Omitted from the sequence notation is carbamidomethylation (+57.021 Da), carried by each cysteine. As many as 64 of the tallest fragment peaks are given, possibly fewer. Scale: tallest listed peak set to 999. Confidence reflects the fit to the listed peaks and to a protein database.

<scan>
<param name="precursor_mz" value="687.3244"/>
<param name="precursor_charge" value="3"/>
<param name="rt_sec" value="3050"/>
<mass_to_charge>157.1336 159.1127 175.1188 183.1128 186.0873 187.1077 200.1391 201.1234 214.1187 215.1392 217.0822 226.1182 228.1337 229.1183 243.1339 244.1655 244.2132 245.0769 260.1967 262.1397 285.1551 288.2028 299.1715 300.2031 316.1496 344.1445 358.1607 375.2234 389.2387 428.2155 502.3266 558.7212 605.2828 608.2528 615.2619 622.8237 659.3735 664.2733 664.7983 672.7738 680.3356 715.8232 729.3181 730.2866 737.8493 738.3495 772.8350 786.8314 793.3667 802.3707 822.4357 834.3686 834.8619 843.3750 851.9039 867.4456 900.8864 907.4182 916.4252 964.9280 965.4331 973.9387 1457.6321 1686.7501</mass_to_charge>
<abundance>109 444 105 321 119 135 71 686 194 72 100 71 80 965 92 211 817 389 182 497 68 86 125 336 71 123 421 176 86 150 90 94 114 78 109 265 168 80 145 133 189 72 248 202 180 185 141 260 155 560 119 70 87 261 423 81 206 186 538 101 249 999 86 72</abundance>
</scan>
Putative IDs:
  IDEVEDDERHYGNLIDK, 99%
Molecular formula: C87H134N24O34
Precursor mass error: +0.9 ppm
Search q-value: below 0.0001
Observed mass: 2058.951 Da
Explained peaks:
* 262.1397 = y2
* 375.2234 = y3
* 659.3735 = y6
* 822.4357 = y7
* 622.8237 = y10^2
* 680.3356 = y11^2
* 737.8493 = y12^2
* 802.3707 = y13^2
* 851.9039 = y14^2
* 916.4252 = y15^2
* 973.9387 = y16^2
* 229.1183 = b2
* 358.1607 = b3
* 786.8314 = b13^2
* 843.3750 = b14^2
* 793.3667 = y13-H2O^2
* 907.4182 = y15-H2O^2
* 964.9280 = y16-H2O^2
* 965.4331 = y16-NH3^2
* 834.3686 = b14-H2O^2
* 834.8619 = b14-NH3^2
* 201.1234 = a2
* 200.1391 = internal NL-CO
* 217.0822 = internal DE-CO
* 228.1337 = internal NL
* 245.0769 = internal DE
* 285.1551 = internal GNL
* 344.1445 = internal DEV
* 738.3495 = y12^2 13C

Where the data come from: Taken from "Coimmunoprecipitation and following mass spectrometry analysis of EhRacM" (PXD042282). The sample material stems from Entamoeba histolytica HM-1:IMSS. The protease here was trypsin. These spectra were measured on Orbitrap Fusion Lumos.